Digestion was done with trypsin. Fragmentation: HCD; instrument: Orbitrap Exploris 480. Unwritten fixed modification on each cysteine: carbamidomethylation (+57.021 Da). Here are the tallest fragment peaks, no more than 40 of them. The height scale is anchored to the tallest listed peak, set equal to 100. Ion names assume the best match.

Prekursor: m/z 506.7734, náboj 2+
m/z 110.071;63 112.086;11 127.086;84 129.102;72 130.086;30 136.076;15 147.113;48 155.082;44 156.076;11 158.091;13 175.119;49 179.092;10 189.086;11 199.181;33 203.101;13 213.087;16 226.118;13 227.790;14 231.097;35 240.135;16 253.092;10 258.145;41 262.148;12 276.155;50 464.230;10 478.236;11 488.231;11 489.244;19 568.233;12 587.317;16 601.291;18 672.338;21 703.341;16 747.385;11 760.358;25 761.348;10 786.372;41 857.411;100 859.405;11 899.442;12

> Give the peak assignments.
129.102 y1-H2O, 110.071 H immonium, 147.113 y1, 786.372 y7, 199.181 a2, 130.086 y1-NH3, 672.338 y6, 601.291 y5, 899.442 y8, 747.385 b7-H2O, 464.230 y4

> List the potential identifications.
ILNAHDTTK (prob. 99%)

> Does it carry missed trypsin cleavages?
It has none.

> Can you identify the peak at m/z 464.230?
The ion y4 gives the peak at m/z 464.230; it corresponds to the last 4 residues (DTTK), charge 1+.

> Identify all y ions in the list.
y1, y4, y5, y6, y7 and y8.